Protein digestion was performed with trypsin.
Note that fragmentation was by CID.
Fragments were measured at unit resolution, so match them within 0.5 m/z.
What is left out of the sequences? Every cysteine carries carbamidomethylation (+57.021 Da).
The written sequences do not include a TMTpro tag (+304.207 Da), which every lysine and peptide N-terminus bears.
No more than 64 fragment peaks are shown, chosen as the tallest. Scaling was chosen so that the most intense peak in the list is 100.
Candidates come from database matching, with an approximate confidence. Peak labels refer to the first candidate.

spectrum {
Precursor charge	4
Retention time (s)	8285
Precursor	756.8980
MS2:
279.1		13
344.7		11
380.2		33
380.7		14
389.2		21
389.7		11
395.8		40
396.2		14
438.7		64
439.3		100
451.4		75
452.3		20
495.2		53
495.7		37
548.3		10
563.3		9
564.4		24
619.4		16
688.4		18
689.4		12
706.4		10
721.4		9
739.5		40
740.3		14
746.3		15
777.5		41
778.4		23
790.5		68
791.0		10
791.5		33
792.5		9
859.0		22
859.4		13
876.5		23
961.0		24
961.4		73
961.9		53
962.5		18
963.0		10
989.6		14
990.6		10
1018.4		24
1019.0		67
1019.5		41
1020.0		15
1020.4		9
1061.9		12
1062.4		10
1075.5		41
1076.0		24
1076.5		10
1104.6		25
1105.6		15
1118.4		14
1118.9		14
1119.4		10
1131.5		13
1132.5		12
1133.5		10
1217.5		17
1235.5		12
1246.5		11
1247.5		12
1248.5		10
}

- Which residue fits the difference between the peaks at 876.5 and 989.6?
  A difference of 113.1 is observed; it matches leucine or isoleucine (L/I), residue mass 113.1.

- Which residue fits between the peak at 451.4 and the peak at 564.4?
  Taking the difference yields 113.0, in agreement with leucine or isoleucine (L/I), residue mass 113.1.

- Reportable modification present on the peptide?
  Yes, it has oxidation on M17.

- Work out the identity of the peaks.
  451.4,y1 +K
564.4,y2 +L
790.5,y4 +PE
395.8,y4^2
961.4,y13^2
1019.0,y14^2 +D
1075.5,y15^2 +L
548.3,b3 +TAA
619.4,b4 +A
706.4,b5 +S
777.5,b6 +A
876.5,b7 +V
989.6,b8 +L
1104.6,b9 +D
688.4,b5-H2O
721.4,b12-H2O^2
452.3,y1 isotope
778.4,b6 isotope
990.6,b8 isotope
1105.6,b9 isotope

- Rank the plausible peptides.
  1) TAAASAVLDPEEEWEAM[Oxidation]LPELK (98%)

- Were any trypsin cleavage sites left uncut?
  Zero missed sites.